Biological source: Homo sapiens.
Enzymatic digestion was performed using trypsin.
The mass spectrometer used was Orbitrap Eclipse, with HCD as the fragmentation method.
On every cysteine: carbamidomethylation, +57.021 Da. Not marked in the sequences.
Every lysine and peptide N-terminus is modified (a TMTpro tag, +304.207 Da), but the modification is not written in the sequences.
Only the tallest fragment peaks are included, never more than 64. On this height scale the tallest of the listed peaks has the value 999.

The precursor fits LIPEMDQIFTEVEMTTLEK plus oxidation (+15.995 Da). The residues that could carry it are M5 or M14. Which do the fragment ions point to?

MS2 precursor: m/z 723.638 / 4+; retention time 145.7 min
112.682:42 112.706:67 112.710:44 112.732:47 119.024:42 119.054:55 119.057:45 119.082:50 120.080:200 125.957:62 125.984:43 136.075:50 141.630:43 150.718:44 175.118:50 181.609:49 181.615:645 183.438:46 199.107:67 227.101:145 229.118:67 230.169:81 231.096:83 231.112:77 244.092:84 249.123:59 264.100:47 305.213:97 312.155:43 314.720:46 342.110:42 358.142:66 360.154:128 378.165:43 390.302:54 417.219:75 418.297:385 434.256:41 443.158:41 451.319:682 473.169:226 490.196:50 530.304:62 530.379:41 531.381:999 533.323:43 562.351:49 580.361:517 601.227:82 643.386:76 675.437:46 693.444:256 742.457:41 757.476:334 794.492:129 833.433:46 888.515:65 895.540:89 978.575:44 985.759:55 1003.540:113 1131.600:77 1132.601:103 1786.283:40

Result: site M14, LIPEMDQIFTEVEM[Oxidation]TTLEK. b5 at 888.515, b6 at 1003.540 and b7 at 1131.600 can be explained by M14 but not by M5.

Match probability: 99%
Assignments: 120.08 imm(F); 199.11 internal PE-28; 227.10 internal PE; 229.12 internal EV; 231.10 internal TE; 231.11 internal FT-18; 244.09 internal DQ; 249.12 internal FT; 305.21 whole tag; 358.14 internal PEM; 360.15 internal FTE-18; 378.17 internal FTE; 390.30 a1; 418.30 b1; 451.32 y1; 473.17 internal PEMD; 531.38 b2; 562.35 y2-18; 580.36 y2; 601.23 internal PEMDQ; 675.44 y3-18; 693.44 y3; 757.48 b4; 794.49 y4; 888.52 b5; 895.54 y5; 978.58 y6-64; 1003.54 b6; 1131.60 b7; 1132.60 b7 13C